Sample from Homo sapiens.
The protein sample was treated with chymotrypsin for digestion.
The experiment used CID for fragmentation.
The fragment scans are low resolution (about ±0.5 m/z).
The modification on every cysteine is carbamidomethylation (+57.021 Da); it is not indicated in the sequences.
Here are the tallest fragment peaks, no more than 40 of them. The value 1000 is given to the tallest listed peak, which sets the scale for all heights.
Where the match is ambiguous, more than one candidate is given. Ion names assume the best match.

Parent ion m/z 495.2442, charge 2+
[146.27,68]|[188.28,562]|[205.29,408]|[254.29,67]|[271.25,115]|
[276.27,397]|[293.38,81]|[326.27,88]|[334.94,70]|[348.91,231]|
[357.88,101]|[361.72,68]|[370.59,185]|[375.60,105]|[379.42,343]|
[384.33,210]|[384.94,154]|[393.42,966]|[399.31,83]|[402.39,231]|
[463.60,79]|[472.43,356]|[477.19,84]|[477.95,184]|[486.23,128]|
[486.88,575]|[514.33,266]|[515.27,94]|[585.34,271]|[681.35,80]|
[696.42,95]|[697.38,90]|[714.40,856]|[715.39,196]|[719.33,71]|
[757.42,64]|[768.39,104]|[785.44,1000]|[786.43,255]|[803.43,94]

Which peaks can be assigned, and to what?
205.29 [y1 +W] | 276.27 [y2 +A] | 719.33 [y6] | 271.25 [b2 +NR] | 399.31 [b3 +K] | 514.33 [b4 +D] | 585.34 [b5 +A] | 293.38 [b5^2] | 714.40 [b6 +E] | 357.88 [b6^2] | 785.44 [b7 +A] | 393.42 [b7^2] | 254.29 [b2-NH3] | 696.42 [b6-H2O] | 768.39 [b7-NH3] | 757.42 [a7] | 486.23 [precursor-H2O^2] | 515.27 [b4 M+1] | 715.39 [b6 M+1] | 786.43 [b7 M+1]

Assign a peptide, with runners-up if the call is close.
NRKDAEAW
How sure: almost certain

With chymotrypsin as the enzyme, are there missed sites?
No missed cleavages.